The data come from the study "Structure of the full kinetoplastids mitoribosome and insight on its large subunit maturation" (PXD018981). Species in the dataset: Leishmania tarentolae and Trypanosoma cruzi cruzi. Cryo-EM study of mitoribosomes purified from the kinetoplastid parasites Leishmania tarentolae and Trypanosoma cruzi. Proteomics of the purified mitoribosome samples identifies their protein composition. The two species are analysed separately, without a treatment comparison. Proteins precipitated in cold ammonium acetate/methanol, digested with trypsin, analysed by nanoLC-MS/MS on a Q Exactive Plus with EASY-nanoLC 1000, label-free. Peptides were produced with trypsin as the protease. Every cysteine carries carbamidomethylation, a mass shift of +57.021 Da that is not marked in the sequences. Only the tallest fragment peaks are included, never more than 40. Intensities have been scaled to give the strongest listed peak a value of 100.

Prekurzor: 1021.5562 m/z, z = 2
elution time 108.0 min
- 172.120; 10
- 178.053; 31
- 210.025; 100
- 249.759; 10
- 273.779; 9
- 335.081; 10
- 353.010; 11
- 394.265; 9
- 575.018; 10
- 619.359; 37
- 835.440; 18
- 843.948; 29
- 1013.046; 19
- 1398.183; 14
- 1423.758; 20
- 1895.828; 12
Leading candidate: LLEPQLRSQAATDVLMTR
Confidence: 0.60
Neutral mass: 2041.098 Da
Matched peaks:
619.359 → y5
835.440 → y7
843.948 → y15 2+
1013.046 → precursor-NH3 2+
1423.758 → b13